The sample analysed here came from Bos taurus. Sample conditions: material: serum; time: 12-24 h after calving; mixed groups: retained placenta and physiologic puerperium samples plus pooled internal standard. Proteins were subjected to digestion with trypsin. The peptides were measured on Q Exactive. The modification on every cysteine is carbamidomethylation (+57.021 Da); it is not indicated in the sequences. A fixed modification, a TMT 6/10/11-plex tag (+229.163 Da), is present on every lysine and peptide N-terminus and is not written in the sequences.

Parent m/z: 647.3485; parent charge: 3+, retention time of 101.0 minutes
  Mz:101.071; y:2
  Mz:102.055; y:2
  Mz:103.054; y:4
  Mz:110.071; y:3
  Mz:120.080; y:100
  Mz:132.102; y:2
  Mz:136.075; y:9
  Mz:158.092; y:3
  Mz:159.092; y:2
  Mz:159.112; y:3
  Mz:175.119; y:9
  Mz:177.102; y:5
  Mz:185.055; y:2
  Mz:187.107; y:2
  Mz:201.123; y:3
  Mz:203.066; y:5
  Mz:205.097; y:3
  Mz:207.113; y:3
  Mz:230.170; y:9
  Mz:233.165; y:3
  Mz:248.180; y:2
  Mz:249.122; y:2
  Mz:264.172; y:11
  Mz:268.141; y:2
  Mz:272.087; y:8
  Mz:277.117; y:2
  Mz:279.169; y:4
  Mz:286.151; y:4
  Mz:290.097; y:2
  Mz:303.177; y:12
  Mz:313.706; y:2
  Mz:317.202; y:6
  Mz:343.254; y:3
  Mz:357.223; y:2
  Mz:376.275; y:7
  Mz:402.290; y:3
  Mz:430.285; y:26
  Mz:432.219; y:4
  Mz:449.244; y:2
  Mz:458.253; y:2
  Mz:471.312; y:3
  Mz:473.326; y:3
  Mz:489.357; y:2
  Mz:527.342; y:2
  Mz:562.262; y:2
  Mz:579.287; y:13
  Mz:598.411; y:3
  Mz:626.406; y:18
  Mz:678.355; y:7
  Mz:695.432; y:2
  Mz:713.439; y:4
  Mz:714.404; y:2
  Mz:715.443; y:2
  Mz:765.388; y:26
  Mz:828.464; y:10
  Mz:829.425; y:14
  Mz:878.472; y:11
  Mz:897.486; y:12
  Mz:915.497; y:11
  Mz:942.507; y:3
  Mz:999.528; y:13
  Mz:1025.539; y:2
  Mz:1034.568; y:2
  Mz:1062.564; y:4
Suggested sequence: SLPVSDSFLSVFEQR
Probability correct: 99%
Competing matches: -
Modifications: only the fixed ones | Precursor mass error: -0.9 ppm | Bonds covered: 14 of 14 | Source protein: Complement component C8 gamma chain (C8G, A0A3Q1MRQ2) | Location: 304-318 | Measured neutral mass: 1939.024 Da | Order taken from the database: none
Fragment matches: 101.07 -> Imm-Q; 102.06 -> Imm-E; 120.08 -> Imm-F; 158.09 -> y1-NH3+; 159.11 -> int. VS-CO; 175.12 -> y1+; 185.06 -> int. SD-H2O; 187.11 -> int. VS; 201.12 -> int. LS; 203.07 -> int. SD; 230.17 -> whole tag; 249.12 -> int. FE-CO; 272.09 -> int. SDS-H2O; 277.12 -> int. FE; 286.15 -> y2-NH3+; 290.10 -> int. SDS; 303.18 -> y2+; 317.20 -> b1+; 402.29 -> a2+; 430.29 -> b2+; 432.22 -> y3+; 527.34 -> b3+; 562.26 -> y4-NH3+; 579.29 -> y4+; 598.41 -> a4+; 626.41 -> b4+; 678.36 -> y5+; 695.43 -> b5-H2O+; 713.44 -> b5+; 765.39 -> y6+; 828.46 -> b6+; 878.47 -> y7+; 897.49 -> b7-H2O+; 915.50 -> b7+; 1025.54 -> y8+; 1034.57 -> a8+; 1062.56 -> b8+